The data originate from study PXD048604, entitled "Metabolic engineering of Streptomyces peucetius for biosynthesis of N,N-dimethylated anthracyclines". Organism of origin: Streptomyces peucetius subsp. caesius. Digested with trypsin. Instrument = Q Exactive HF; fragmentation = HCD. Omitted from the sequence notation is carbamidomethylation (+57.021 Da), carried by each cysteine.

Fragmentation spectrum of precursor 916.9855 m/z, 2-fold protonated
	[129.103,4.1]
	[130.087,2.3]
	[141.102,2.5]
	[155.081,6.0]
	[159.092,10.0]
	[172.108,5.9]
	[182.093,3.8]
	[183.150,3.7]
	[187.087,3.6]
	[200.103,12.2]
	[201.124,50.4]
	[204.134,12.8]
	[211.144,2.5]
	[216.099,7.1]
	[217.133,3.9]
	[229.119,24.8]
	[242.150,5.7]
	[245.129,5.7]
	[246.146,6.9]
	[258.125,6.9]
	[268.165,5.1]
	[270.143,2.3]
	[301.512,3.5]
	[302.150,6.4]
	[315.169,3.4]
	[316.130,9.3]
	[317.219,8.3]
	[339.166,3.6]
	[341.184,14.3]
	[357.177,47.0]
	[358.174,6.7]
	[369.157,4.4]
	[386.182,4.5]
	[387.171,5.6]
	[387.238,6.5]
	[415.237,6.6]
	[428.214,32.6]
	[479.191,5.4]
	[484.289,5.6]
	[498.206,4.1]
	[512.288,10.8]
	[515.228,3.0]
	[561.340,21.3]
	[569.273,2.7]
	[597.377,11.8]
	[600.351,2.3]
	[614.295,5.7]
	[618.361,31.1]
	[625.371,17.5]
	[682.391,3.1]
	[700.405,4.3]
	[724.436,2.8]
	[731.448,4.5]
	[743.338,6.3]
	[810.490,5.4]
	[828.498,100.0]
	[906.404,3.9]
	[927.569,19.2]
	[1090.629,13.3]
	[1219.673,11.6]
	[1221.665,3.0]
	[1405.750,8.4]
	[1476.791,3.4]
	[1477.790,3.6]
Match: DLQAWEYVPLGPFLGK [tentative, 50%]; DIQAWEYVPLGPFLGK [tentative, 50%]
Measured neutral mass: 1831.956 Da
Ions assigned, taking the likeliest candidate:
y(1)-H2O: 129.103
y(1)-NH3: 130.087
int GP: 155.081
imm(W): 159.092
int QA-CO: 172.108
int PL-CO: 183.150
int QA: 200.103
a(2): 201.124
y(2): 204.134
int PL: 211.144
int PF-CO: 217.133
b(2): 229.119
int LQ: 242.150
int PF: 245.129
int AW: 258.125
int PLG: 268.165
int GPF: 302.150
int WE: 316.130
y(3): 317.219
b(3)-H2O: 339.166
b(3): 357.177
int QAW: 386.182
int LGPF: 415.237
b(4): 428.214
int WEY: 479.191
int PLGPF: 512.288
int QAWE: 515.228
y(5): 561.340
b(5): 614.295
y(6): 618.361
int PLGPFL: 625.371
y(7): 731.448
b(6): 743.338
y(8): 828.498
b(7): 906.404
y(9): 927.569
y(10): 1090.629
y(11): 1219.673
y(12): 1405.750
y(13): 1476.791
y(13) iso1: 1477.790